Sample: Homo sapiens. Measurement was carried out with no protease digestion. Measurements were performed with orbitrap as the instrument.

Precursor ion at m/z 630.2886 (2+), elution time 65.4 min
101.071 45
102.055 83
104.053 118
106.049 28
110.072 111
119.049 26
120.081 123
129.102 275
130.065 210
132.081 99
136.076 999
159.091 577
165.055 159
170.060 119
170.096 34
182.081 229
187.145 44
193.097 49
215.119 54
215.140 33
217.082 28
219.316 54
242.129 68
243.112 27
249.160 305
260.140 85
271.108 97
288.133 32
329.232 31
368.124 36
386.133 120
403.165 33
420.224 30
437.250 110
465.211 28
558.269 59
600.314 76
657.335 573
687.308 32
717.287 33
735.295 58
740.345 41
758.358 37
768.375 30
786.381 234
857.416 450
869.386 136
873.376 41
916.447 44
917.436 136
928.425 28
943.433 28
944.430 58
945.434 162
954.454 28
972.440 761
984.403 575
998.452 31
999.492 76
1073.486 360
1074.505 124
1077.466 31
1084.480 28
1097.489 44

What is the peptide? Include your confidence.
1. WTDAEGYYRV (99%)

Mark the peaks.
  102.055 imm(E)
  136.076 imm(Y)
  159.091 imm(W)
  217.082 TD internal
  260.140 a2
  288.133 b2
  403.165 b3
  420.224 y3-NH3
  437.250 y3
  600.314 y4
  657.335 y5
  768.375 y6-H2O
  786.381 y6
  857.416 y7
  972.440 y8
  1073.486 y9

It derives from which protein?
Serine/threonine-protein kinase PRP4 homolog (PRP4K, Q13523), residues 668 to 677.

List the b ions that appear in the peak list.
b2 and b3.

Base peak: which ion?
m/z 136.076 represents imm(Y), namely the immonium ion of tyrosine.